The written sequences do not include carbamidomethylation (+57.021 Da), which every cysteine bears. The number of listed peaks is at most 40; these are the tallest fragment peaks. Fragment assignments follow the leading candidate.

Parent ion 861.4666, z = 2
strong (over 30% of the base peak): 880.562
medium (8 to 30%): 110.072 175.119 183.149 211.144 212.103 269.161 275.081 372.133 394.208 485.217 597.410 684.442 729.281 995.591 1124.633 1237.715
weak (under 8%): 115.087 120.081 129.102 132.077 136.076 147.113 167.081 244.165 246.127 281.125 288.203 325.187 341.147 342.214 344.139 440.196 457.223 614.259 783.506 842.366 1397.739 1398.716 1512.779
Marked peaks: y8 (880.562), int. PNC (372.133), y10 (1124.633), int. PN (212.103), b4 (485.217), a2 (183.149), b2 (211.144), y9 (995.591), y1 (175.119), y5 (597.410), y6 (684.442), y11 (1237.715), int. NC (275.081), a4 (457.223), b3 (325.187), b7 (842.366), y7 (783.506), y12 (1397.739), int. PNCIE (614.259), y2 (288.203)
Putative peptide: LPNCIEDPVSPIVLR
Probability correct: 99%
Molecular formula: C76H128N20O23S
Precursor error: +0.3 ppm
Share of listed intensity explained: 71%
Source protein: Integrin alpha-M (ITGAM, P11215)
Location: 718-732
Protein's organism: Homo sapiens

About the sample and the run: Sample: Homo sapiens. Recorded for this sample: material: primary macrophages; treatment: influenza A virus infection (H3N2 Udorn); time: 6 h; extract: phosphopeptide enrichment (iron affinity); method: Q Exactive positive DDA top10 HCD, 110 min gradient. The fragmentation method was HCD.